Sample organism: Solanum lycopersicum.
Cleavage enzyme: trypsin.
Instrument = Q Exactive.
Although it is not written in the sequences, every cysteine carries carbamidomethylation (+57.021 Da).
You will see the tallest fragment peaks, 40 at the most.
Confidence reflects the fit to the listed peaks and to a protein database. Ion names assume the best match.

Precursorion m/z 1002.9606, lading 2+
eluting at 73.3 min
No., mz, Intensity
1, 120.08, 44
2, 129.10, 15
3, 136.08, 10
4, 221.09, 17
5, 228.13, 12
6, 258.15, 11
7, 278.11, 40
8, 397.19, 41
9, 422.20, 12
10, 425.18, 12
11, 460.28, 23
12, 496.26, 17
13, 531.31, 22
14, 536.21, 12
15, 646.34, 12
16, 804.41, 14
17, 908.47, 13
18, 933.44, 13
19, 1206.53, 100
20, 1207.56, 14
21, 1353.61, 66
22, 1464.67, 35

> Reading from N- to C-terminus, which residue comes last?
That is lysine (K).

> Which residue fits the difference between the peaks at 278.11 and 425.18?
A difference of 147.07 is observed; it matches phenylalanine (F), residue mass 147.07.

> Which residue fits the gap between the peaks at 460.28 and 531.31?
The interval measures 71.03 and matches alanine (A), residue mass 71.04.

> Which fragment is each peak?
460.28 y4, 531.31 y5 +A, 646.34 y6 +D, 804.41 y8 +SA, 933.44 y9 +E, 1206.53 y12 +GSE, 1353.61 y13 +F, 221.09 b2 +GY, 278.11 b3 +G, 425.18 b4 +F, 129.10 y1-H2O, 258.15 y2-H2O, 1464.67 y14-NH3, 397.19 a4, 228.13 int VQ, 120.08 imm. F, 136.08 imm. Y

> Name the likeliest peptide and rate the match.
GYGFVQFGSEESADAAIEK [secure, 99%]

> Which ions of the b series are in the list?
b2, b3 and b4.